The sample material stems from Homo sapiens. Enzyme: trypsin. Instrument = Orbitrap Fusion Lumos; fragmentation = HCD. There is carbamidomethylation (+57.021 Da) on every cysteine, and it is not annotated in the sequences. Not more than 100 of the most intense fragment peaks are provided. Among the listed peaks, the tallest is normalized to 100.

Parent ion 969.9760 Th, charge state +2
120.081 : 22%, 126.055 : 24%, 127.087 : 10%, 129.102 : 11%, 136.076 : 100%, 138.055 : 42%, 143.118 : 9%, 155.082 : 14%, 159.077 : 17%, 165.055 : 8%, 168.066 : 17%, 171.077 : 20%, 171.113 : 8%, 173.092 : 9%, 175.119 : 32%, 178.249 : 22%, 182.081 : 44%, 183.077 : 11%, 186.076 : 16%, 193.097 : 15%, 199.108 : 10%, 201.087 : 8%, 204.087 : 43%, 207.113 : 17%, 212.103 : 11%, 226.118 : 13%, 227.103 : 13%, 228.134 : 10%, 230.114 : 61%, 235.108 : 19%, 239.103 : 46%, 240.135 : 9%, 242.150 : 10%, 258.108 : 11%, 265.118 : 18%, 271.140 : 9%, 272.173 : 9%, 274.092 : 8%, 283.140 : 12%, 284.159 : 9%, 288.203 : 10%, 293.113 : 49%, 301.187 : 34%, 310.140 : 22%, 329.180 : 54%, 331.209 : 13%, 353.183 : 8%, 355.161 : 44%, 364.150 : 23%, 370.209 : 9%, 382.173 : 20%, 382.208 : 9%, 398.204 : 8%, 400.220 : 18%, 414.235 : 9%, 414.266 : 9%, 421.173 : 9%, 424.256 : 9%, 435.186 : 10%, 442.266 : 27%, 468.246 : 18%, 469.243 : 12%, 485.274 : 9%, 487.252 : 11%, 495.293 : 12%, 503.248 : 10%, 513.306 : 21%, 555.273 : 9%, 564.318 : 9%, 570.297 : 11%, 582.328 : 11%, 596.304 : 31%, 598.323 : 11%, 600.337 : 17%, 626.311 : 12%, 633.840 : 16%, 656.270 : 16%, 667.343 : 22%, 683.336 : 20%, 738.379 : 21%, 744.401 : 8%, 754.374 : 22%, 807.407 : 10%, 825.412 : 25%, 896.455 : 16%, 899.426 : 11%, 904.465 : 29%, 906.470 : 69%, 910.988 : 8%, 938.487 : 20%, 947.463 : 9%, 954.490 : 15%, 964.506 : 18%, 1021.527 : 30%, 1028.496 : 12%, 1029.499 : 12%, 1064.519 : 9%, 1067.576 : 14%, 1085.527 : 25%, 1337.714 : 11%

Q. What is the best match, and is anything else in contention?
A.
* TGAVIASPEQLQAAYEAGY (prob. 99%)

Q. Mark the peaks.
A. 182.081 y1+ +Y; 239.103 y2+ +G; 310.140 y3+ +A; 159.077 b2+ +TG; 230.114 b3+ +A; 329.180 b4+ +V; 442.266 b5+ +I; 513.306 b6+ +A; 600.337 b7+ +S; 954.490 b10+ +PEQ; 1067.576 b11+ +L; 1337.714 b14+ +QAA; 421.173 y4-H2O+; 212.103 b3-H2O+; 424.256 b5-H2O+; 495.293 b6-H2O+; 582.328 b7-H2O+; 301.187 a4+; 228.134 internal GAV; 258.108 internal EAG; 271.140 internal QAA; 355.161 internal PEQ; 364.150 internal AYE; 370.209 internal QLQ; 435.186 internal AAYE; 468.246 internal PEQL; 596.304 internal PEQLQ; 667.343 internal PEQLQA; 136.076 imm Y

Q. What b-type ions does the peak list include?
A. b2, b3, b4, b5, b6, b7, b10, b11 and b14.

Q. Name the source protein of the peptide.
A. Aggrecan core protein (ACAN, P16112), residues 503 to 521.

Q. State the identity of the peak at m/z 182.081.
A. m/z 182.081: y1+, the last residue (Y), charge 1+.